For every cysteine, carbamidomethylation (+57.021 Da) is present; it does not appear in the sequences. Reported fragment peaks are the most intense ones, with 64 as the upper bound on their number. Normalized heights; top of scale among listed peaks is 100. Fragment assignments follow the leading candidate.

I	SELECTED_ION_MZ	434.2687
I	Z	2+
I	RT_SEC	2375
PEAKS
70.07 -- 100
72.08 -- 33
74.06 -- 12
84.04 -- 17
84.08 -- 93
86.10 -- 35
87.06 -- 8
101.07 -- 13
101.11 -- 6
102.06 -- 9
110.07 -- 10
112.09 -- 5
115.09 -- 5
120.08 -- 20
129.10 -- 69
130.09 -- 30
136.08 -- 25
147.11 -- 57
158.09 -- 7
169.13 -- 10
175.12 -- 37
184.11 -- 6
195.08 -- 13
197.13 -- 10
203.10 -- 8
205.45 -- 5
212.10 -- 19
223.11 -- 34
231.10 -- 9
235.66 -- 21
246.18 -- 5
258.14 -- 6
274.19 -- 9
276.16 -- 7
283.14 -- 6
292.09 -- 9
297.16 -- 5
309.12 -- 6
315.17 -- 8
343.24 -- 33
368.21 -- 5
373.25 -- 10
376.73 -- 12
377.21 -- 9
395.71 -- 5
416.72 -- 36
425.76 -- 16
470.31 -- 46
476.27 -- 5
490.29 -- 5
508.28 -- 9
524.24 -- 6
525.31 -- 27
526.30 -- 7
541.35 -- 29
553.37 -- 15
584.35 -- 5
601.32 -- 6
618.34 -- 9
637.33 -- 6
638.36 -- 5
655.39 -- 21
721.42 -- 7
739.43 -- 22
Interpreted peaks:
ion	m/z
y1	147.11
y2	246.18
y3	343.24
y5	553.37
y7	739.43
b3	315.17
b5	525.31
b7	721.42
y1-H2O	129.10
y1-NH3	130.09
b3-H2O	297.16
b5-NH3	508.28
a1	101.11
parent-NH3++	425.76
P immonium	70.07
V immonium	72.08
E-H2O immonium	84.04
K-NH3 immonium	84.08
L/I immonium	86.10
E immonium	102.06
Plausible peptides:
* KGEPLPVK 99%
Modifications: none
Elemental formula: C40H70N10O11
Mass error: +0.3 ppm
Cleavages seen: 5 of 7
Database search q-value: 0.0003
Source protein: Nuclear receptor coactivator 7 (NCOA7, Q8NI08)
Residues: 585-592
Neutral mass: 866.523 Da
Stretches of unproven order: G2-E3, P4-L5

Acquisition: Sampled organism(s): Homo sapiens. Sample conditions: material: cells; extract: anti-Flag immunoprecipitation. Protease: trypsin. Measured on Q Exactive HF (HCD).